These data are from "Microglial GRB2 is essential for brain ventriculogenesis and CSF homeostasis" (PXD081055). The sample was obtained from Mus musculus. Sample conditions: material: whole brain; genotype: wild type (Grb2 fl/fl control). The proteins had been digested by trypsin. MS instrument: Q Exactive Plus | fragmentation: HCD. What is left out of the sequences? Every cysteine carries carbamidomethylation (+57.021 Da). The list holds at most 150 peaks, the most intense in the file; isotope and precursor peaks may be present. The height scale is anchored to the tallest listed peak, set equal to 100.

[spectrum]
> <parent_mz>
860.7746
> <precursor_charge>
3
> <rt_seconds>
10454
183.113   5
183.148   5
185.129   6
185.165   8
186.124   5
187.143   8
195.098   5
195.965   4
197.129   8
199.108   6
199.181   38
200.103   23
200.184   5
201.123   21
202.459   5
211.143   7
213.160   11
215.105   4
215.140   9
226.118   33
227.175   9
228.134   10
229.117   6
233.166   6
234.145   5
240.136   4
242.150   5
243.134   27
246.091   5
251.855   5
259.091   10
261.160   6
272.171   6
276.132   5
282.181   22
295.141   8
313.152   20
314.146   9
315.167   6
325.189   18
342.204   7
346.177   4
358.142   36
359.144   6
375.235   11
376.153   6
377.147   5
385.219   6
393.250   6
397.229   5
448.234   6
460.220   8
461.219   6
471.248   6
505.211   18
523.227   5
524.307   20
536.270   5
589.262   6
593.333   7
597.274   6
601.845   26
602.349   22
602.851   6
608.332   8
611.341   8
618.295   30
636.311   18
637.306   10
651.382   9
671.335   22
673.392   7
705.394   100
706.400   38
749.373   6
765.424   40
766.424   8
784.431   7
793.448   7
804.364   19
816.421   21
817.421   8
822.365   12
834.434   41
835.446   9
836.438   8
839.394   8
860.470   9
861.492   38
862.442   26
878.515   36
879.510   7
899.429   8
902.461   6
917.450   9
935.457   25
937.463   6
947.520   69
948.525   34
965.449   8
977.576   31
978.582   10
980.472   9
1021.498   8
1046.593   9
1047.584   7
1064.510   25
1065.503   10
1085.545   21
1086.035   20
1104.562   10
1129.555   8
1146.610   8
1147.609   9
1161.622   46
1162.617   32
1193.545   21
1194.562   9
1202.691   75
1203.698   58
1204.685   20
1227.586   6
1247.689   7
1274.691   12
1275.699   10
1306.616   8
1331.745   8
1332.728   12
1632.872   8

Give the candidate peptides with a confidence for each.
EVM[+15.9949]FLGELEEILDVIEPSQFVK
ID confidence: firm

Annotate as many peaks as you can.
y3 393.250, y3++ 197.129, y4++ 261.160, y5 608.332, y6 705.394, y7 834.434, y8 947.520, y9 1046.593, y10 1161.622, y11 1274.691, b2 229.117, b3 376.153, b4 523.227, b5 636.311, b7 822.365, b8 935.457, b9 1064.510, b10 1193.545, b11 1306.616, y7-H2O 816.421, b3-H2O 358.142, b4-H2O 505.211, b5-H2O 618.295, b7-H2O 804.364, b8-H2O 917.450, a2 201.123, internal PSQ-H2O 295.141, internal PSQ 313.152, internal ILD 342.204, internal PSQF 460.220, internal EILD 471.248, b3-H2O 13C 359.144, y6 13C 706.400, y7-H2O 13C 817.421, y8 13C 948.525, y10 13C 1162.617, y11 13C 1275.699

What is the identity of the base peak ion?
m/z 705.394, ion y6, the last 6 residues (PSQFVK), charge 1+.

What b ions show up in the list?
b2, b3, b4, b5, b7, b8, b9, b10 and b11.